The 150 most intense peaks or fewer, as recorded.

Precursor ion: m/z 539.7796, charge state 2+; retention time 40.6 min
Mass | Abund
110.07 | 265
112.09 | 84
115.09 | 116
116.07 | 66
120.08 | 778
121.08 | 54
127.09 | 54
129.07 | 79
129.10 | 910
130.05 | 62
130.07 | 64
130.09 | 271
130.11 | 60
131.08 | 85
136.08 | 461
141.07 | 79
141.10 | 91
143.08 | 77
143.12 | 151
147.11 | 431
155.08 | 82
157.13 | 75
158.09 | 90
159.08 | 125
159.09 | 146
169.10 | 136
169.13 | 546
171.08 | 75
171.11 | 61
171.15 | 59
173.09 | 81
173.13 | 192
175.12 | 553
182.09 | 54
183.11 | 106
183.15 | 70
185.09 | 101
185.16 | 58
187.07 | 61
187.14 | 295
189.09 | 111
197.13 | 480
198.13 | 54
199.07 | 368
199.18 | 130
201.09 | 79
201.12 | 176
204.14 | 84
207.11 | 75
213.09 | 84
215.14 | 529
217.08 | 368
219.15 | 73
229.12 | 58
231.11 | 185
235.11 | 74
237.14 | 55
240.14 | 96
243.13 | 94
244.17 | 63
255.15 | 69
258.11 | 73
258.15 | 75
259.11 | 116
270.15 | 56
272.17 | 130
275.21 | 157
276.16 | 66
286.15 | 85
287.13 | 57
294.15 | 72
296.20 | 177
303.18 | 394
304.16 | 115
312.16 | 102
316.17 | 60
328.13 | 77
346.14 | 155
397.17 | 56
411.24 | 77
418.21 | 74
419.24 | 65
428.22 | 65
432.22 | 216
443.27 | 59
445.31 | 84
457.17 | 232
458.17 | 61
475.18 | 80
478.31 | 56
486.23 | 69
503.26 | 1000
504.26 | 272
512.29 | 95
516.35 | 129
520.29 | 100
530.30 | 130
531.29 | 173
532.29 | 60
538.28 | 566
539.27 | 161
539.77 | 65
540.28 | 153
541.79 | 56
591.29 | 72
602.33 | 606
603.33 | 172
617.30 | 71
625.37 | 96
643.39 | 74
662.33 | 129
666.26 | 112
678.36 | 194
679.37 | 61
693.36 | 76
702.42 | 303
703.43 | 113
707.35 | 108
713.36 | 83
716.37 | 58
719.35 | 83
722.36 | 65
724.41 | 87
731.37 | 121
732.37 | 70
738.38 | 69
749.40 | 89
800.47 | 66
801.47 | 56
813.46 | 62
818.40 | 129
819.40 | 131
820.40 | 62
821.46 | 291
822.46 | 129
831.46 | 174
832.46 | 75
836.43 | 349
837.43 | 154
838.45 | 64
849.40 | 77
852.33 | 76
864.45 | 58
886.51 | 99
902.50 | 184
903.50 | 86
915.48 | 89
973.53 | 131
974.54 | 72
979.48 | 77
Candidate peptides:
#1 EISAFLDQR - 99%
Modifications: none
Chemical formula: C47H75N13O16
Bond coverage: 7 of 8
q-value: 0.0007
Order taken from the database: E1-I2
Fragment ions: 112.09 -> imm. R-NH3, 120.08 -> imm. F, 121.08 -> imm. F 13C, 158.09 -> y1-NH3, 175.12 -> y1, 215.14 -> a2, 243.13 -> b2, 286.15 -> y2-NH3, 303.18 -> y2, 312.16 -> b3-H2O, 418.21 -> y3, 531.29 -> y4, 532.29 -> y4 13C, 678.36 -> y5, 679.37 -> y5 13C, 749.40 -> y6, 819.40 -> y7-NH3, 820.40 -> y7-NH3 13C, 836.43 -> y7, 837.43 -> y7 13C

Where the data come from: Cleaved with trypsin. Tandem mass spectra were obtained by HCD.